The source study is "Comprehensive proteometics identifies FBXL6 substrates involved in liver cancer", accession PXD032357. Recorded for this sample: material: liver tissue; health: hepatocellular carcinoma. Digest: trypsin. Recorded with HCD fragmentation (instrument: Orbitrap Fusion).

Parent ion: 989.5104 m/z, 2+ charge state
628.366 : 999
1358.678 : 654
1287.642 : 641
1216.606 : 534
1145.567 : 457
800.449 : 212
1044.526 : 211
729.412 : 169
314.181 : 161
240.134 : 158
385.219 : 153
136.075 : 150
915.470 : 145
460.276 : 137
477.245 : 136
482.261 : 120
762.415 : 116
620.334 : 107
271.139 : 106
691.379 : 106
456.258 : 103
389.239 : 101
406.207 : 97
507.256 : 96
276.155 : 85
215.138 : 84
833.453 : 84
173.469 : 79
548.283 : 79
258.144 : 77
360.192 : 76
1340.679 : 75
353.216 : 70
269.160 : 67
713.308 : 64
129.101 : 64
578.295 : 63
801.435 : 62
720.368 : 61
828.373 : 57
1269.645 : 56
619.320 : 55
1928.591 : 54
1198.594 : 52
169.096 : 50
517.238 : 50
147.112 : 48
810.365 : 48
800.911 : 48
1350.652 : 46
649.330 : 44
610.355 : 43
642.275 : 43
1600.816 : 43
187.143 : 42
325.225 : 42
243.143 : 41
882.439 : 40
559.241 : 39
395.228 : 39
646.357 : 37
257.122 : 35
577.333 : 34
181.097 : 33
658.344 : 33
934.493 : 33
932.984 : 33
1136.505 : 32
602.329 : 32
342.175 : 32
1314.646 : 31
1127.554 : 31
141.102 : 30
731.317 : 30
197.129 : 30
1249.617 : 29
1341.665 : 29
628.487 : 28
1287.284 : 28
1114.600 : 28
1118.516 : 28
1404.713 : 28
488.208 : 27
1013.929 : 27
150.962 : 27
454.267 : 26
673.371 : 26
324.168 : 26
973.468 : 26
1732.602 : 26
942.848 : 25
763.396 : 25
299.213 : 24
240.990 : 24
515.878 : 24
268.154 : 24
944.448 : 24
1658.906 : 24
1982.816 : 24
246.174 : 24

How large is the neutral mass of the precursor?
From (m/z − 1.00728) × 2 we get 1977.006 Da.

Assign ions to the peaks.
mz,ion
628.37,y6+
1358.68,y14+
1287.64,y13+
1216.61,y12+
1145.57,y11+
800.45,y8+
1044.53,y10+
729.41,y7+
314.18,internal-K[+114.0429]A
240.13,internal-PAA
385.22,internal-K[+114.0429]AA
136.08,immonium Y
915.47,y9+
460.28,y4+
477.25,internal-YK[+114.0429]A
482.26,internal-PAALE
762.42,b6+
620.33,b4+
691.38,b5+
456.26,internal-K[+114.0429]AAA
389.24,y3+
406.21,internal-YK[+114.0429]
507.26,internal-TYK[+114.0429]
276.16,y2+
215.14,b2+
833.45,b7+
548.28,internal-YK[+114.0429]AA
258.14,y2-H2O+
360.19,b3-H2O+
1340.68,y14-H2O+
353.22,internal-PAAL
129.10,y1-H2O+
578.30,internal-TYK[+114.0429]A
1198.59,y12-H2O+
169.10,internal-PA
147.11,y1+
800.91,y15++
1350.65,b12+
610.36,y6-H2O+
1600.82,y15+
187.14,a2+
882.44,y16++
934.49,b8+
602.33,b4-H2O+
1127.55,y11-H2O+
141.10,internal-PA-CO
197.13,b2-H2O+
673.37,b5-H2O+

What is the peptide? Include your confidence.
ITYK[+114.0429]AAATEDATPAALEK
Certainty: 99%

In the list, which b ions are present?
b2, b4, b5, b6, b7, b8 and b12.

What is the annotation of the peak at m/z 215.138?
The signal at m/z 215.138 corresponds to b2+, namely the first 2 residues (IT), charge 1+.

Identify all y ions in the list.
y1, y2, y3, y4, y6, y7, y8, y9, y10, y11, y12, y13, y14, y15 and y16.

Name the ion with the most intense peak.
Ion: y6+. m/z: 628.366. Corresponds to the last 6 residues (PAALEK), charge 1+.